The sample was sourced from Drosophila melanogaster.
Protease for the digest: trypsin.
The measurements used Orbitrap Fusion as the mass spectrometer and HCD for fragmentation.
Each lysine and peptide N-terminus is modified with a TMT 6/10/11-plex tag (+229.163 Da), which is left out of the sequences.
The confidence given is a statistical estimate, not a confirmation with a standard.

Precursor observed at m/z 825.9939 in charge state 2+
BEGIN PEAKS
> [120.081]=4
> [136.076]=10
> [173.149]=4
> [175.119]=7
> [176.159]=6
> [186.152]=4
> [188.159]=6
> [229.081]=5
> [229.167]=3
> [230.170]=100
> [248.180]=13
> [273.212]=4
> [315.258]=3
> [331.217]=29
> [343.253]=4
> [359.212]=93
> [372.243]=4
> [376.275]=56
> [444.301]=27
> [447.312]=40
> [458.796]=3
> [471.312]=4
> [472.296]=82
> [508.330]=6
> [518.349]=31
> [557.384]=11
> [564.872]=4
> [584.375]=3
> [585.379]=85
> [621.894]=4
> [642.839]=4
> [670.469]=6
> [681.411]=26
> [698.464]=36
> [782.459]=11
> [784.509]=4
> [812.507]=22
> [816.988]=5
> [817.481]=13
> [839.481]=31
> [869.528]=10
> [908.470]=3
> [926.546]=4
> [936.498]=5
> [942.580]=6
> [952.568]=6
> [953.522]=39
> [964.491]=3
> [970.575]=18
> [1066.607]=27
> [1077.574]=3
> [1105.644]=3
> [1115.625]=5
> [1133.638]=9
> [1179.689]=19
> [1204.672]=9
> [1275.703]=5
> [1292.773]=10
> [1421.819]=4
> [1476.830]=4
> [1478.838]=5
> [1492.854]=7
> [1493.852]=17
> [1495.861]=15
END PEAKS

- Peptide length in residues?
  Number of residues: 11.

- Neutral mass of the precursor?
  1649.973 Da; that is (m/z − 1.00728) times 2.

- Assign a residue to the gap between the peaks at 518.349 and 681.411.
  That is a gap of 163.062, so it matches tyrosine (Y) (residue mass 163.063).

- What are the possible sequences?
  EILLNGTYAAK
Probability correct: 99%
Competing matches: none close

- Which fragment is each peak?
  136.076 (immonium Y), 230.170 (cleaved tag), 331.217 (a1), 359.212 (b1), 376.275 (y1), 444.301 (a2), 447.312 (y2), 472.296 (b2), 518.349 (y3), 557.384 (a3), 585.379 (b3), 670.469 (a4), 681.411 (y4), 698.464 (b4), 782.459 (y5), 784.509 (a5), 812.507 (b5), 816.988 (parent-H2O 2+), 817.481 (parent-NH3 2+), 839.481 (y6), 869.528 (b6), 936.498 (y7-NH3), 942.580 (a7), 952.568 (b7-H2O), 953.522 (y7), 970.575 (b7), 1066.607 (y8), 1105.644 (a8), 1115.625 (b8-H2O), 1133.638 (b8), 1179.689 (y9), 1204.672 (b9), 1275.703 (b10), 1292.773 (y10)

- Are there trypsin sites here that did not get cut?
  No site was missed.

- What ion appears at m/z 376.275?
  m/z 376.275 represents y1, namely the last residue (K), charge 1+.

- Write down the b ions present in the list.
  b1, b2, b3, b4, b5, b6, b7, b8, b9 and b10.